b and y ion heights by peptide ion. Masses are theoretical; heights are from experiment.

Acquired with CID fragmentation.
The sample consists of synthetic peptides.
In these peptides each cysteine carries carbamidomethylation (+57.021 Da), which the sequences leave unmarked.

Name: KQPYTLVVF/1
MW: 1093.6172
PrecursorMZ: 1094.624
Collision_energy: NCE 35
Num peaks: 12
354.214 1 b3
364.223 1 y3
477.307 10 y4
517.277 25 b4
578.355 6 y5
618.325 33 b5
731.409 125 b6
741.418 5 y6
830.477 625 b7
838.471 213 y7
929.545 999 b8
966.529 37 y8

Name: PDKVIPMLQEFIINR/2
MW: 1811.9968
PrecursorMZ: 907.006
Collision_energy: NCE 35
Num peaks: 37
289.162 4 y2
341.182 51 b3
391.217 17 b7++
402.246 10 y3
440.250 107 b4
460.253 1 y7++
511.789 1 b9++
515.330 8 y4
553.334 219 b5
576.310 1 b10++
582.316 2 y9++
630.842 12 y10++
649.844 1 b11++
650.387 8 b6
662.398 24 y5
687.384 12 y11++
706.386 6 b12++
781.428 12 b7
791.441 29 y6
800.966 367 y13++
819.950 4 b14++
858.479 27 y14++
894.512 22 b8
919.500 33 y7
1022.570 15 b9
1032.584 24 y8
1151.613 14 b10
1163.624 19 y9
1260.677 999 y10
1298.681 10 b11
1373.761 171 y11
1411.765 14 b12
1472.829 44 y12
1524.849 11 b13
1600.924 5 y13
1638.892 18 b14
1715.951 1 y14

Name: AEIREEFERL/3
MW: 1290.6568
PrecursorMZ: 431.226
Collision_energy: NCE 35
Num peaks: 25
132.102 1 y1
201.087 108 b2
209.126 1 y3++
235.640 5 b4++
282.661 21 y4++
288.203 6 y2
300.161 5 b5++
314.171 5 b3
347.182 3 y5++
364.682 39 b6++
411.703 1 y6++
417.246 32 y3
438.217 5 b7++
470.272 3 b4
489.754 102 y7++
502.738 2 b8++
546.296 999 y8++
564.314 54 y4
580.788 7 b9++
599.315 4 b5
610.817 120 y9++
693.357 3 y5
728.357 11 b6
822.399 2 y6
875.426 1 b7

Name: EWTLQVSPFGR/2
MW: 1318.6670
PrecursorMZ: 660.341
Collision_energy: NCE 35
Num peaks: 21
232.140 21 y2
282.150 12 y5++
316.129 35 b2
379.209 18 y3
395.714 8 y7++
417.177 44 b3
452.256 26 y8++
476.262 539 y4
502.780 42 y9++
530.261 44 b4
563.294 999 y5
595.819 19 y10++
757.388 238 b6
790.421 389 y7
844.420 135 b7
903.505 105 y8
941.473 6 b8
1004.552 170 y9
1088.541 18 b9
1145.563 11 b10
1190.632 8 y10

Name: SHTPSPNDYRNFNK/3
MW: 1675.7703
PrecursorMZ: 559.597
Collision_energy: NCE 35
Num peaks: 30
212.103 4 b4++
225.098 179 b2
261.156 5 y2
304.145 1 b6++
326.146 115 b3
339.688 6 y5++
361.167 1 b7++
408.224 2 y3
421.219 583 y6++
423.199 1 b4
478.733 8 y7++
500.212 5 b9++
510.231 12 b5
522.267 25 y4
584.281 36 y9++
607.283 4 b6
627.797 19 y10++
635.284 4 b11++
676.323 999 y11++
678.368 21 y5
721.326 4 b7
726.847 332 y12++
765.840 49 b13++
836.353 67 b8
841.432 12 y6
956.458 5 y7
999.417 1 b9
1070.501 1 y8
1167.554 1 y9
1254.586 2 y10

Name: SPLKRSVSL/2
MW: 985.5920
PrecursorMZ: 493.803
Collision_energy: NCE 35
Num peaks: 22
185.092 145 b2
219.134 202 y2
281.171 26 y5++
291.690 32 b5++
298.176 159 b3
318.202 43 y3
335.206 43 b6++
345.219 331 y6++
384.740 701 b7++
401.761 478 y7++
405.234 150 y4
426.271 51 b4
428.256 615 b8++
450.287 999 y8++
561.336 405 y5
582.372 93 b5
669.404 75 b6
689.430 726 y6
768.473 283 b7
802.515 392 y7
855.505 46 b8
899.567 8 y8

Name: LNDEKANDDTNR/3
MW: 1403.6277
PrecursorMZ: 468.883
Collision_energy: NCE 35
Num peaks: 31
145.085 1 y2++
175.119 11 y1
228.134 107 b2
253.122 6 y4++
289.162 20 y2
300.653 5 b5++
310.635 15 y5++
336.172 1 b6++
343.161 30 b3
367.657 17 y6++
390.210 89 y3
393.193 19 b7++
403.175 17 y7++
450.707 72 b8++
467.223 1 y8++
472.204 6 b4
505.237 111 y4
508.220 29 b9++
531.744 136 y9++
558.744 15 b10++
589.258 999 y10++
600.299 7 b5
615.765 17 b11++
620.263 55 y5
646.279 534 y11++
671.336 4 b6
734.306 10 y6
785.379 3 b7
805.344 14 y7
900.406 1 b8
1015.433 1 b9

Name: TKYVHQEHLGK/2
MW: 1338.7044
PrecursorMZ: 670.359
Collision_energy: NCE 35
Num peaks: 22
204.134 151 y2
230.150 72 b2
317.218 107 y3
393.213 178 b3
454.277 82 y4
474.257 130 y8++
555.788 908 y9++
568.796 543 b9++
583.320 393 y5
597.307 403 b10++
619.836 471 y10++
629.341 512 b5
711.378 234 y6
757.399 250 b6
848.437 999 y7
886.442 206 b7
947.506 420 y8
1023.501 385 b8
1110.569 675 y9
1136.585 407 b9
1193.606 30 b10
1238.664 59 y10

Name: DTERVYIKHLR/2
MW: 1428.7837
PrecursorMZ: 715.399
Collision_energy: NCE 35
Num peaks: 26
217.082 1 b2
288.203 12 y2
301.151 1 b5++
346.124 3 b3
415.256 2 y6++
425.262 22 y3
439.224 1 b7++
464.790 4 y7++
502.226 26 b4
503.272 6 b8++
542.841 176 y8++
553.357 33 y4
601.294 9 b5
607.362 22 y9++
628.343 54 b10++
657.886 999 y10++
666.441 37 y5
764.357 13 b6
829.504 57 y6
877.441 28 b7
928.573 72 y7
1005.536 43 b8
1084.674 1 y8
1142.595 12 b9
1213.716 1 y9
1255.679 49 b10

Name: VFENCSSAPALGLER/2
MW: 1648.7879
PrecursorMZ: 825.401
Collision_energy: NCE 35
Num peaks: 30
247.144 14 b2
304.162 25 y2
376.187 23 b3
378.224 5 y7++
417.246 19 y3
457.259 10 y9++
474.267 268 y4
490.230 28 b4
580.790 5 y11++
587.351 111 y5
637.812 40 y12++
650.260 69 b5
658.388 28 y6
702.333 100 y13++
737.292 42 b6
755.441 999 y7
775.867 61 y14++
826.478 1 y8
895.361 196 b8
913.510 170 y9
992.414 7 b9
1000.542 254 y10
1063.451 38 b10
1160.573 105 y11
1176.535 139 b11
1233.557 19 b12
1274.616 119 y12
1346.641 39 b13
1403.658 36 y13
1475.683 24 b14

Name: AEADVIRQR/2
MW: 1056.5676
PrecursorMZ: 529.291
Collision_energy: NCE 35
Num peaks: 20
175.119 47 y1
201.087 64 b2
272.124 20 b3
286.685 54 y4++
303.178 68 y2
336.219 999 y5++
378.206 29 b7++
387.151 46 b4
393.733 82 y6++
429.251 973 y7++
442.235 102 b8++
459.279 39 y3
486.219 40 b5
493.773 52 y8++
572.363 28 y4
599.304 13 b6
671.431 28 y5
755.405 61 b7
786.458 14 y6
883.463 78 b8

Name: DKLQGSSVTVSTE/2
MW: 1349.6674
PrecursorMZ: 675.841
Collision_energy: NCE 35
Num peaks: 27
244.129 18 b2
249.108 89 y2
315.166 7 b6++
336.140 260 y3
357.213 33 b3
408.217 2 b8++
435.209 80 y4
485.272 140 b4
508.275 32 b10++
536.256 247 y5
542.293 45 b5
551.791 52 b11++
602.314 230 b12++
618.328 264 y12++
629.325 101 b6
635.325 122 y6
716.357 91 b7
722.357 65 y7
809.389 47 y8
815.426 345 b8
866.410 236 y9
916.473 182 b9
994.469 57 y10
1015.542 999 b10
1102.574 223 b11
1107.553 60 y11
1203.622 57 b12

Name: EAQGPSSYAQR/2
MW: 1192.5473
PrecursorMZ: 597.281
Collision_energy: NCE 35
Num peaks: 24
175.119 63 y1
201.087 5 b2
303.178 199 y2
312.659 3 y5++
329.146 73 b3
356.175 5 y6++
374.215 366 y3
386.167 66 b4
404.701 125 y7++
433.212 117 y8++
497.241 925 y9++
532.760 44 y10++
537.278 350 y4
570.252 123 b6
624.310 327 y5
657.284 20 b7
711.342 62 y6
808.395 727 y7
820.347 38 b8
865.416 999 y8
891.384 35 b9
993.475 39 y9
1019.443 55 b10
1064.512 2 y10

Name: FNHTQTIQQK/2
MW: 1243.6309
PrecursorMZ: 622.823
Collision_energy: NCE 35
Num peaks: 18
262.119 64 b2
275.171 89 y2
373.214 38 y6++
399.178 182 b3
403.230 70 y3
492.267 999 y8++
516.314 191 y4
549.289 131 y9++
549.770 131 b9++
617.362 191 y5
729.331 77 b6
745.420 343 y6
842.416 134 b7
846.468 533 y7
970.474 95 b8
983.527 209 y8
1097.570 31 y9
1098.533 138 b9